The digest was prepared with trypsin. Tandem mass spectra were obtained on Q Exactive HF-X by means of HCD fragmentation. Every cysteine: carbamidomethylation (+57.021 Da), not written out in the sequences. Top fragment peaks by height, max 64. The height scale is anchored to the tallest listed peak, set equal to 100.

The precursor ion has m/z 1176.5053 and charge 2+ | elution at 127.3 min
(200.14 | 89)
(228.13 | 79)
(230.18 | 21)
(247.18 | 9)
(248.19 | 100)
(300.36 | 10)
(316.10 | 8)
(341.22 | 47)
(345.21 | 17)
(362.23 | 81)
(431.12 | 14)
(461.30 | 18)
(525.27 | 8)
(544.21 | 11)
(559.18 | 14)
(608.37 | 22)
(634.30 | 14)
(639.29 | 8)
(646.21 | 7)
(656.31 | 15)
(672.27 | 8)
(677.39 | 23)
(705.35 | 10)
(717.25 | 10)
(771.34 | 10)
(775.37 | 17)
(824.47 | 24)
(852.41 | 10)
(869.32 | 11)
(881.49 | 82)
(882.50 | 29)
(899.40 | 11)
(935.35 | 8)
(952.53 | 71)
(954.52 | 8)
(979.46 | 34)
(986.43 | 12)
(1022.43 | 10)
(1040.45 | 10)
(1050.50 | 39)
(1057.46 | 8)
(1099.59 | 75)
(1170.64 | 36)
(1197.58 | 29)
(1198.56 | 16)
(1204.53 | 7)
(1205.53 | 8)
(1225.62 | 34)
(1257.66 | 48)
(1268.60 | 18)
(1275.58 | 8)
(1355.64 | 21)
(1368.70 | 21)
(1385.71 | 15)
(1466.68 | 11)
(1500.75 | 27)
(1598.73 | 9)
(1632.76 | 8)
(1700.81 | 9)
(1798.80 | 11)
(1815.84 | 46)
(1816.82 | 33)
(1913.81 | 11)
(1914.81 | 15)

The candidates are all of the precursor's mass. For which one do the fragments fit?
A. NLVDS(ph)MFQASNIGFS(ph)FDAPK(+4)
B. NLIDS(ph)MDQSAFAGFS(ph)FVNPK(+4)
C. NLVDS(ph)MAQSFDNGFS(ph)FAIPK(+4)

B fits best. Ion types: b and y; matched: 2 for A, 14 for B and 3 for C.

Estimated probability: 0.99
Peak identities: 248.19 y2, 362.23 y3, 461.30 y4, 608.37 y5, 775.37 y6, 979.46 y8, 1050.50 y9, 1197.58 y10, 1268.60 y11, 1355.64 y12, 1598.73 y14, 228.13 b2, 341.22 b3, 869.32 b7, 230.18 y2-18, 345.21 y3-17, 677.39 y6-98, 824.47 y7-98, 881.49 y8-98, 952.53 y9-98, 1099.59 y10-98, 1170.64 y11-98, 1257.66 y12-98, 1385.71 y13-98, 1466.68 y13-17, 1500.75 y14-98, 1798.80 y16-98, 1913.81 y17-98, 525.27 b5-98, 656.31 b6-98, 771.34 b7-98, 899.40 b8-98, 986.43 b9-98, 1057.46 b10-98, 1204.53 b11-98, 1275.58 b12-98, 200.14 a2, 1205.53 b11-98 isotope, 1914.81 y17-98 isotope